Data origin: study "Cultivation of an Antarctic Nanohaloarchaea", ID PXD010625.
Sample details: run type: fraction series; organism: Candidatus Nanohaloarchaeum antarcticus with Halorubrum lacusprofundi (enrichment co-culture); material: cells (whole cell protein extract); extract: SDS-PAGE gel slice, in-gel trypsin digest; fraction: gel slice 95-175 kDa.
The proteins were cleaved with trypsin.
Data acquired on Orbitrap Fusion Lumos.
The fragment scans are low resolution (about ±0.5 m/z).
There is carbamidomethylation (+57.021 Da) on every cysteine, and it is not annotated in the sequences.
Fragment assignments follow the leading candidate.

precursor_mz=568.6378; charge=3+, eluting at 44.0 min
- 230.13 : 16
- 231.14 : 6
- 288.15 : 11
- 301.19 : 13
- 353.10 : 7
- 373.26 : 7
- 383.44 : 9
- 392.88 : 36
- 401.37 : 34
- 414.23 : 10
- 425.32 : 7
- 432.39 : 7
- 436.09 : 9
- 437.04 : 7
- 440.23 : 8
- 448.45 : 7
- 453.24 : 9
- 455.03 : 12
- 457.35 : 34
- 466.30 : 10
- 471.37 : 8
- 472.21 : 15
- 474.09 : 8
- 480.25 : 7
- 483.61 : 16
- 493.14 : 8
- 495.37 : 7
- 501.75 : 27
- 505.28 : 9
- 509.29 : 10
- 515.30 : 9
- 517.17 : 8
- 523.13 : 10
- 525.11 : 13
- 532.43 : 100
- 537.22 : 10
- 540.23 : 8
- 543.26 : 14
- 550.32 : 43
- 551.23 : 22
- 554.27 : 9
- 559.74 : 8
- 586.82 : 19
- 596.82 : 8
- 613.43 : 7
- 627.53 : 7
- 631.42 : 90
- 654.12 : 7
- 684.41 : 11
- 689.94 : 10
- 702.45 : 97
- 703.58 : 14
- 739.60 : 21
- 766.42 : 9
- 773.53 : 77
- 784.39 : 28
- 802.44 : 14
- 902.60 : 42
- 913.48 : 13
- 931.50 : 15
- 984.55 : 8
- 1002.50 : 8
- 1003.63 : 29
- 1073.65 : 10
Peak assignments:
m/z 288.15: y2
m/z 401.37: y3
m/z 532.43: y4
m/z 631.42: y5
m/z 702.45: y6
m/z 773.53: y7
m/z 902.60: y8
m/z 1003.63: y9
m/z 230.13: b2
m/z 301.19: b3
m/z 414.23: b4
m/z 543.26: b5
m/z 802.44: b8
m/z 931.50: b9
m/z 466.30: b9++
m/z 1002.50: b10
m/z 501.75: b10++
m/z 1073.65: b11
m/z 537.22: b11++
m/z 586.82: b12++
m/z 784.39: b8-H2O
m/z 392.88: b8-H2O++
m/z 913.48: b9-H2O
m/z 457.35: b9-H2O++
m/z 984.55: b10-H2O
m/z 515.30: y4-NH3 or a5
m/z 684.41: b7-NH3 or y6-H2O
m/z 703.58: y6 isotope
Peptide: TQAIESATEAAVMILR
How sure: toss-up
Alternatives: TQAIESATEAAVMLLR (toss-up)
These differ only by I and L, which have the same mass.
Neutral mass: 1702.892 Da